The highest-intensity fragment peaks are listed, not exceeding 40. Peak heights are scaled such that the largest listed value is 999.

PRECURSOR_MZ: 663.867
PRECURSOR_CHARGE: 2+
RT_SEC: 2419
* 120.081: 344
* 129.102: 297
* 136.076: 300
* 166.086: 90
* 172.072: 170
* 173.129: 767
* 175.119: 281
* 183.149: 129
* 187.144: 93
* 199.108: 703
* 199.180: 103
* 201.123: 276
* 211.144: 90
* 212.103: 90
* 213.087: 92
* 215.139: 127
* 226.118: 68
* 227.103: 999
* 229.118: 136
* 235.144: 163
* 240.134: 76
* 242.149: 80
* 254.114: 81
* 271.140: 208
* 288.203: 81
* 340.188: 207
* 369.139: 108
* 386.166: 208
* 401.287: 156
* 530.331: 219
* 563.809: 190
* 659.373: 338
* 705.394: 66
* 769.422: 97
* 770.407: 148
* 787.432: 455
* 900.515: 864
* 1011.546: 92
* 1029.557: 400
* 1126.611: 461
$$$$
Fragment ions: 173.129 [a2], 175.119 [y1], 183.149 [internal IP-CO], 199.108 [internal PE-CO], 201.123 [b2], 211.144 [internal IP], 227.103 [internal PE], 242.149 [internal LQ], 288.203 [y2], 340.188 [internal IPE], 401.287 [y3], 530.331 [y4], 563.809 [y9²⁺], 659.373 [y5], 769.422 [y6-H2O], 770.407 [y6-NH3], 787.432 [y6], 900.515 [y7], 1011.546 [y8-H2O], 1029.557 [y8], 1126.611 [y9]
Peptide call: SIPELQEELLR - almost certain, 99%
Mods: none
Elemental formula: C58H99N15O20
Theoretical neutral mass: 1325.7191 Da
Share of listed intensity explained: 71%
Order not shown by the fragments: S1-I2

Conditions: Recorded for this sample: organism: Alternaria alternata; material: resting conidia. Protease used: trypsin. Spectra were acquired on Q Exactive.